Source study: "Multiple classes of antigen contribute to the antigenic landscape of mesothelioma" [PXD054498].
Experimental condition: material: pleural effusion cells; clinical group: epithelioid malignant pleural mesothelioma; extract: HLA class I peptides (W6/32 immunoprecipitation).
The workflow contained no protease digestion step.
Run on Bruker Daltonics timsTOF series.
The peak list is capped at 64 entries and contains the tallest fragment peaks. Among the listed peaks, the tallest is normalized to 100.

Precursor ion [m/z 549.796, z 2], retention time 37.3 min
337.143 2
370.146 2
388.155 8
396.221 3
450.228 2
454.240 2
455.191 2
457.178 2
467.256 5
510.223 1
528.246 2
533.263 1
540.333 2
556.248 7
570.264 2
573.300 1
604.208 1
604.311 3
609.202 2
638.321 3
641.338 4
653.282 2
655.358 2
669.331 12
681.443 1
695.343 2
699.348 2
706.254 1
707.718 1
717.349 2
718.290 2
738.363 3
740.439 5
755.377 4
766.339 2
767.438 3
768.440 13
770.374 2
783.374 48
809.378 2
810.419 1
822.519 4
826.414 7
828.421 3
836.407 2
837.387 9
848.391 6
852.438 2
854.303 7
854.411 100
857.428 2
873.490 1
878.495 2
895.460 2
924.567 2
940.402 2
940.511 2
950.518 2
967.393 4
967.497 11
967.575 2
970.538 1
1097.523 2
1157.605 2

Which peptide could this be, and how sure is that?
SYHPALNAIL
Probability: 0.99

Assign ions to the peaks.
b3-H2O 370.146, b3 388.155, int PALN 396.221, int PALNA 467.256, a5 528.246, b5 556.248, a6 641.338, b6 669.331, a7 755.377, b7 783.374, a8 826.414, b8-H2O 836.407, b8-NH3 837.387, b8 854.411, b9 967.497